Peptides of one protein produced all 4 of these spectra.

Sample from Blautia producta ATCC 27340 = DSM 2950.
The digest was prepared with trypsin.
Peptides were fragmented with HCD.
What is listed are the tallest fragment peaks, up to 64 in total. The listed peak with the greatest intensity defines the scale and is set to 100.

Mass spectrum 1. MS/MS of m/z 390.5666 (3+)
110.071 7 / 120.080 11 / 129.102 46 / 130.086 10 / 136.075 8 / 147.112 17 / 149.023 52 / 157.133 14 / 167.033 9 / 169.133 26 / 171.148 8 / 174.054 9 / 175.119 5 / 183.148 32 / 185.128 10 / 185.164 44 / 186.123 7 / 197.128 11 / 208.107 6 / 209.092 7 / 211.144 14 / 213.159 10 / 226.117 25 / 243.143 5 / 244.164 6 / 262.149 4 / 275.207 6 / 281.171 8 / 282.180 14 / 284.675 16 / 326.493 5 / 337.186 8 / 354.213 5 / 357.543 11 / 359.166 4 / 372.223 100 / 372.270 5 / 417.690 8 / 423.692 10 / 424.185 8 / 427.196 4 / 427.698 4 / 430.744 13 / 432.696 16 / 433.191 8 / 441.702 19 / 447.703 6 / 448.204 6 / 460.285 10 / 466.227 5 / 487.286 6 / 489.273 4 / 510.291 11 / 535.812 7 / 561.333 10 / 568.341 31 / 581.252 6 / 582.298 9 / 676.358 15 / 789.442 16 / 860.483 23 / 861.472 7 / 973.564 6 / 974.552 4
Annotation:
147.112	y1
275.207	y2
460.285	y4
561.333	y5
281.171	y5^2
676.358	y6
789.442	y7
860.483	y8
430.744	y8^2
973.564	y9
487.286	y9^2
535.812	y10^2
357.543	y10^3
197.128	b2
129.102	y1-H2O
130.086	y1-NH3
372.223	y3-NH3
169.133	a2
282.180	internal PLA
510.291	internal PLALD
Proposed sequence: VPLALDTANKK - near certain

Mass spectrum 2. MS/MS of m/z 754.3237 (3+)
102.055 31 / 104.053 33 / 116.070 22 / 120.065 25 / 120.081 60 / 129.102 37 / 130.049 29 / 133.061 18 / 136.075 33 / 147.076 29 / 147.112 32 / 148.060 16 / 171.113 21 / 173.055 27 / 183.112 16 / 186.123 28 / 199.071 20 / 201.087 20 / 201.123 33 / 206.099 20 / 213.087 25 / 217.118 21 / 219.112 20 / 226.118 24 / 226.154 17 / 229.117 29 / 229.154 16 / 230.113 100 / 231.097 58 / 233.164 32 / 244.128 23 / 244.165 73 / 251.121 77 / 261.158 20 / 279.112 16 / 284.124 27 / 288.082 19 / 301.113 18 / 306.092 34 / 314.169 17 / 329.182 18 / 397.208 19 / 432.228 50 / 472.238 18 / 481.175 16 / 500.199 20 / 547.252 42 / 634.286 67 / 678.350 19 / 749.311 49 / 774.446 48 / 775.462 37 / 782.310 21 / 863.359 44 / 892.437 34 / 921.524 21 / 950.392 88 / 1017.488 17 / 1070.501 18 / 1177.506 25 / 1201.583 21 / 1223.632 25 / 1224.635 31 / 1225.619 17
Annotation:
147.112	y1
244.165	y2
432.228	y4
547.252	y5
634.286	y6
749.311	y7
863.359	y8
950.392	y9
1177.506	y12
279.112	b2
481.175	b4
782.310	b7
129.102	y1-H2O
226.154	y2-H2O
251.121	a2
329.182	internal TGGL
104.053	M immonium
120.081	F immonium
Proposed sequence: MFSDMGLNSTGGLSNN(+0.98)SN(+0.98)GMPK - very likely

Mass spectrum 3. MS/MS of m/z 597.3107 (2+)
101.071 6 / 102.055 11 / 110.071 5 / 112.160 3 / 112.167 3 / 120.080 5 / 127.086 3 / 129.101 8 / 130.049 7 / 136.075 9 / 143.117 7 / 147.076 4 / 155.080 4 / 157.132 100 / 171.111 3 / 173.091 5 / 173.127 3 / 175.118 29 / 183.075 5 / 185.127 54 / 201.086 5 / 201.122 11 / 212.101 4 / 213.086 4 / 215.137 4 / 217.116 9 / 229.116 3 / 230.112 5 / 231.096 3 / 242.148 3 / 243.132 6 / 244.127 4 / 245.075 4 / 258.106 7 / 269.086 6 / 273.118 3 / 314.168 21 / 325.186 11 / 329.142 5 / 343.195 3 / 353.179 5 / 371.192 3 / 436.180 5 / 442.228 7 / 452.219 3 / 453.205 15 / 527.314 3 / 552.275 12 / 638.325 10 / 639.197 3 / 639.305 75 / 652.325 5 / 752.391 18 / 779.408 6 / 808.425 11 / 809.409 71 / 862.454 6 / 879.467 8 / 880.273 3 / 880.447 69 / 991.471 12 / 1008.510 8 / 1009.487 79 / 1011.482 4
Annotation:
175.118	y1
453.205	y3
552.275	y4
639.305	y5
752.391	y6
809.409	y7
880.447	y8
1009.487	y9
185.127	b2
314.168	b3
442.228	b5
273.118	y2-NH3
436.180	y3-NH3
991.471	y9-H2O
157.132	a2
143.117	internal GI-CO
171.111	internal GI
173.091	internal EA-CO
173.127	internal IS-CO
183.075	internal EA-H2O
201.086	internal EA
201.122	internal IS
215.137	internal IE-CO
242.148	internal AGI
243.132	internal IE
258.106	internal EAG
371.192	internal IEAG
102.055	E immonium
136.075	Y immonium
Proposed sequence: AIEAGISVYN(+0.98)R - near certain

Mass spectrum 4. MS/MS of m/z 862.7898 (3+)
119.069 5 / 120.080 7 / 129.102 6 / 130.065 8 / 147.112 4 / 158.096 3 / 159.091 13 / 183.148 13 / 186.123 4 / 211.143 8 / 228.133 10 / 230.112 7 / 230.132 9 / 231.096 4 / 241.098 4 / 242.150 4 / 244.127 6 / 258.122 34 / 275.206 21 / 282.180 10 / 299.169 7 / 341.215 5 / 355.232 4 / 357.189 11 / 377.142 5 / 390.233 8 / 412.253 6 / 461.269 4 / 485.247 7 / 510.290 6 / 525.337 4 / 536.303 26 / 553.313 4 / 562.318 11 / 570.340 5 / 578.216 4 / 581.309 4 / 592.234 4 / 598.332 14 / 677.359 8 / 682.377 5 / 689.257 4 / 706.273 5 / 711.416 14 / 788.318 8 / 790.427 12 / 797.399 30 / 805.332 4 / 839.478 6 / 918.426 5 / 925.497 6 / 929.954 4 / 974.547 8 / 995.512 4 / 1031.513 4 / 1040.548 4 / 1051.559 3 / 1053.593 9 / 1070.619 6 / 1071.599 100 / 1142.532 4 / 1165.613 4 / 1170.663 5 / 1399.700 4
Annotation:
147.112	y1
275.206	y2
390.233	y3
461.269	y4
562.318	y5
790.427	y7
974.547	y9
1071.599	y10
536.303	y10^2
1170.663	y11
1051.559	y19^2
258.122	b2
357.189	b3
485.247	b4
598.332	b5
711.416	b6
839.478	b7
1040.548	b9
129.102	y1-H2O
1053.593	y10-H2O
929.954	y17-NH3^2
581.309	b5-NH3
570.340	a5
183.148	internal PL-CO
211.143	internal PL
228.133	internal VQ
242.150	internal QL
244.127	internal N(+0.98)K
282.180	internal PLA
299.169	internal AVQ
341.215	internal VQL
355.232	internal QLI
377.142	internal NFD
412.253	internal AVQL
510.290	internal PLALD
120.080	F immonium
159.091	W immonium
Proposed sequence: WAVQLIQSNFDNVPLALDTAN(+0.98)KK - near certain

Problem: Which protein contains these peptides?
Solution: Dihydropteroate synthase (GXM18_01145, A0ABX6J5X4).

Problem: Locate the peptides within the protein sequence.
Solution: WAVQLIQSNFDNVPLALDTANKK (62-84), VPLALDTANKK (74-84), AIEAGISVYNR (85-95), MFSDMGLNSTGGLSNNSNGMPK (186-207).

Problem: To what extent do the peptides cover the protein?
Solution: Out of 261 residues, 56; that is 21%.